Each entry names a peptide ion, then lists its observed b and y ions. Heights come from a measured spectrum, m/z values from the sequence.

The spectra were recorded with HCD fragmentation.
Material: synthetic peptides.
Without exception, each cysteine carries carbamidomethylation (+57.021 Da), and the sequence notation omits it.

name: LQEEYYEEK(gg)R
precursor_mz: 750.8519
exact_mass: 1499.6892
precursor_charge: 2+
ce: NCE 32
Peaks
1259.55  1000 y(8)+
1001.47  590 y(6)+
838.41  560 y(5)+
242.15  470 b(2)+
1130.51  470 y(7)+
675.34  320 y(4)+
417.26  190 y(2)+
546.30  160 y(3)+
371.19  140 b(3)+
175.12  100 y(1)+
500.24  60 b(4)+
501.24  30 y(6)++
663.30  20 b(5)+
1387.61  20 y(9)+
419.71  10 y(5)++
694.31  10 y(9)++

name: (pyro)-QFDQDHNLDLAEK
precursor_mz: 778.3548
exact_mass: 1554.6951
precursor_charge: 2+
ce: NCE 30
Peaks
1096.43  1000 b(9)+
147.11  910 y(1)+
460.28  640 y(4)+
649.30  540 y(11)++
276.16  490 y(2)+
347.19  490 y(3)+
1280.55  450 b(11)+
1209.52  420 b(10)+
754.28  300 b(6)+
868.32  290 b(7)+
1409.60  290 b(12)+
802.43  260 y(7)+
939.49  230 y(8)+
1054.52  230 y(9)+
591.79  220 y(10)++
981.41  220 b(8)+
575.30  200 y(5)+
688.39  200 y(6)+
640.78  140 b(11)++
502.19  120 b(4)+
527.76  80 y(9)++
548.72  80 b(9)++

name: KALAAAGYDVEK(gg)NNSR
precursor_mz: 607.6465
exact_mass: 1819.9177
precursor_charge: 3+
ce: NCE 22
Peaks
861.42  1000 y(6)+
480.75  490 y(7)++
846.92  460 y(15)++
490.24  380 y(4)+
732.37  380 y(5)+
811.40  370 y(14)++
960.49  300 y(7)+
431.21  250 y(6)++
666.35  200 b(12)++
719.34  180 y(12)++
754.86  180 y(13)++
366.69  170 y(5)++
538.26  130 y(8)++
1089.56  130 b(11)+
648.30  120 y(10)++
526.33  100 b(6)+
746.42  100 b(8)+
384.26  90 b(4)+
583.36  90 b(7)+
683.82  90 y(11)++
376.19  80 y(3)+
455.30  80 b(5)+
262.15  70 y(2)+
1075.51  70 y(8)+
723.37  60 b(13)++
175.12  50 y(1)+
313.22  50 b(3)+
200.14  40 b(2)+
780.39  40 b(14)++
823.91  40 b(15)++
545.28  30 b(11)++
619.79  30 y(9)++

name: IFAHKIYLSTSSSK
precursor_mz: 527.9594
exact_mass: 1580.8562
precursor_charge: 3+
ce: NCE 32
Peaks
596.29  1000 y(6)+
734.89  900 y(13)++
985.52  670 y(9)+
872.44  660 y(8)+
661.36  630 y(12)++
625.84  560 y(11)++
709.37  500 y(7)+
1113.61  470 y(10)+
509.26  370 y(5)+
261.16  360 b(2)+
408.21  250 y(4)+
597.35  250 b(5)+
147.11  200 y(1)+
234.14  190 y(2)+
321.18  190 y(3)+
437.25  180 b(7)++
557.31  150 y(10)++
710.43  120 b(6)+

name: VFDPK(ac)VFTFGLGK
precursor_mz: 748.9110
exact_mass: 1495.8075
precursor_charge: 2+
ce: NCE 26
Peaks
568.33  1000 y(10)++
1135.65  290 y(10)+
625.84  220 y(11)++
1250.68  170 y(11)+
769.42  150 y(7)+
362.17  110 b(3)+
868.49  110 y(8)+
247.14  80 b(2)+
204.13  40 y(2)+
622.36  40 y(6)+
374.24  30 y(4)+
521.31  30 y(5)+
629.33  30 b(5)+
728.40  30 b(6)+
1038.60  30 y(9)+
699.38  20 y(12)++
519.80  10 y(9)++